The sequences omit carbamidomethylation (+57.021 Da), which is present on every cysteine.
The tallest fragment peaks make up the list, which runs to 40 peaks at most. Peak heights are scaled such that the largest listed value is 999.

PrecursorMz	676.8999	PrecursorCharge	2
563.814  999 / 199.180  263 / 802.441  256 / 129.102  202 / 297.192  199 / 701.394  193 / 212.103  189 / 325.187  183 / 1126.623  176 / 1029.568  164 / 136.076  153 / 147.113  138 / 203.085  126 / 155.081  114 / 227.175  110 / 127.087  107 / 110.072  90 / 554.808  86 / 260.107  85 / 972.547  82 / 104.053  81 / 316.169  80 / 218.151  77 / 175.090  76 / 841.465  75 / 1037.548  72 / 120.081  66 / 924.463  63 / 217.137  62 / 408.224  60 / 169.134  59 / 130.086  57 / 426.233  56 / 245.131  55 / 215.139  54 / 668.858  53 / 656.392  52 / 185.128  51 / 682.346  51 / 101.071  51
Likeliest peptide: ILPGGLTGAQNLAK
Confidence in the match: 99%
Close rivals: none
Modifications: none; Formula: C60H105N17O18; Theoretical neutral mass: 1351.7823 Da; Error: +2.1 ppm; Cleavages seen: 7 of 13; Taxon: Nematostella vectensis; Cleavage: one end was not made by the enzyme; Residues whose order the peaks leave open: G5-L6, G8-L12
Annotation:
ion	m/z
y1+ +K	147.113
y2+ +A	218.151
y7+	701.394
y8+ +T	802.441
y10+ +GL	972.547
y11+ +G	1029.568
y12+ +P	1126.623
y12++	563.814
b2+ +IL	227.175
y1-H2O+	129.102
y1-NH3+	130.086
y12-H2O++	554.808
a2+	199.180
internal-PG-CO	127.087
internal-PG	155.081
internal-LA	185.128
internal-PGG	212.103
internal-LT	215.139
internal-LPGG	325.187
internal-PGGLT	426.233
imm Q	101.071

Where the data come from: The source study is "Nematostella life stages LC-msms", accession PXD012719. Source organism: Nematostella vectensis. Digestion of the proteins employed trypsin. Fragmentation: HCD; instrument: Q Exactive.